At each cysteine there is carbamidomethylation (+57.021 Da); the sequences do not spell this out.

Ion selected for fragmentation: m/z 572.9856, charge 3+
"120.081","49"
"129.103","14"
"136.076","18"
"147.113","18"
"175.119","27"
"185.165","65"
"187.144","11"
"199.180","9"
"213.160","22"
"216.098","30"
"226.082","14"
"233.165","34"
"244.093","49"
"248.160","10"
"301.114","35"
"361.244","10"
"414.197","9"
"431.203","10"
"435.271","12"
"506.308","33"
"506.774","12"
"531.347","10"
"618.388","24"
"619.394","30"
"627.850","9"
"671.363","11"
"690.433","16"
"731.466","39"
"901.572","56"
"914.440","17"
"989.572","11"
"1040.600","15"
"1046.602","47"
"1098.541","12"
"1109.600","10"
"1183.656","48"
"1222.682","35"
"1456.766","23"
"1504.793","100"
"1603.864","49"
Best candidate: IVYSAHGGEIAIAFLR
Confidence: 99%
Other possibilities: -
Modified residues: none | Calculated monoisotopic mass: 1715.9359 Da | Mass error: -0.5 ppm
Peak labels:
120.081  immonium F
136.076  immonium Y
175.119  y1+
185.165  a2+
213.160  b2+
226.082  int(GGE-H2O)
244.093  int(GGE)
435.271  y3+
506.308  y4+
619.394  y5+
627.850  y12++
671.363  b6+
690.433  y6+
914.440  b9+
989.572  y9+
1046.602  y10+
1183.656  y11+
1504.793  y14+
1603.864  y15+

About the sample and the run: The sample comes from Arabidopsis thaliana. Roots labeled with 150 µM biotin for 1 h; streptavidin bead enrichment of biotinylated proteins, SDS-PAGE in-gel trypsin digest, C18 StageTip cleanup; nanoLC-MS/MS on Q Exactive HF, DDA top10 HCD. Conditions of this sample: strain: Col-0; material: root; treatment: biotin 150 µM, 1 h; extract: streptavidin pull-down of biotinylated proteins. Digestion was done with trypsin. Mass spectrometer used: Q Exactive HF. These are deconvoluted peaks, so an ion of higher charge, the precursor included, can appear at its 1+ m/z.